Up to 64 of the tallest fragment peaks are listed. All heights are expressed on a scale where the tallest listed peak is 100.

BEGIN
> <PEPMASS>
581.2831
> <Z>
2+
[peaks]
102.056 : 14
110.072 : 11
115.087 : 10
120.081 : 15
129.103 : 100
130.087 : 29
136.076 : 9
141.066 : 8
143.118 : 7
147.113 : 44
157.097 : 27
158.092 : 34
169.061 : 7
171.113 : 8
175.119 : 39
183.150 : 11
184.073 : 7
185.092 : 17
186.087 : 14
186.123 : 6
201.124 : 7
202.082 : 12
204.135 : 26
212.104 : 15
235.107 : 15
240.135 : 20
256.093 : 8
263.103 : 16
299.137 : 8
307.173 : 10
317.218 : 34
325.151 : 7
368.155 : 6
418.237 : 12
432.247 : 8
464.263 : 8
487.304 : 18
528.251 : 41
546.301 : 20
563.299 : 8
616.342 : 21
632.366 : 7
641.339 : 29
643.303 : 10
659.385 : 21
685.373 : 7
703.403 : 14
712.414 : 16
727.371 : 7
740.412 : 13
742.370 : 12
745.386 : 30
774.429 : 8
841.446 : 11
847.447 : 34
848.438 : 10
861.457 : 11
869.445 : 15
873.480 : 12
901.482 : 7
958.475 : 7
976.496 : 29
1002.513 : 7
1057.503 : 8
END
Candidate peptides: {"NAEGMIQATAR": 0.90}
PTMs: none | Molecular formula: C46H80N16O17S | Calculated monoisotopic mass: 1160.5608 Da | Intensity explained: 22% | Bond coverage: 6 of 10 | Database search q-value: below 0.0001 | Protein: AP-1 complex subunit gamma (NCU04121, Q1K7M9) | Protein positions: 752-762 | Observed mass: 1160.552 Da | Stretches of unproven order: N1-A2, G4-M5, A8-A10
Peaks accounted for:
mz,ion
102.056,imm(E)
158.092,a2
169.061,b2-NH3
175.119,y1
186.087,b2
418.237,y4
546.301,y5
659.385,y6
847.447,y8
958.475,y9-H2O
976.496,y9

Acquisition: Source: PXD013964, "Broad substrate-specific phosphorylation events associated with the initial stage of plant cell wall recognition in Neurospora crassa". This sample is of Neurospora crassa origin. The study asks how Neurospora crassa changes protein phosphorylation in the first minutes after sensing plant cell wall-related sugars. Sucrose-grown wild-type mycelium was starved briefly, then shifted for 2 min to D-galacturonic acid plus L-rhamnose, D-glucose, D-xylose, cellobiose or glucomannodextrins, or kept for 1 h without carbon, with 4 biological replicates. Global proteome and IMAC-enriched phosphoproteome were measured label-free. Protein cleavage by trypsin. Instrument = Q Exactive.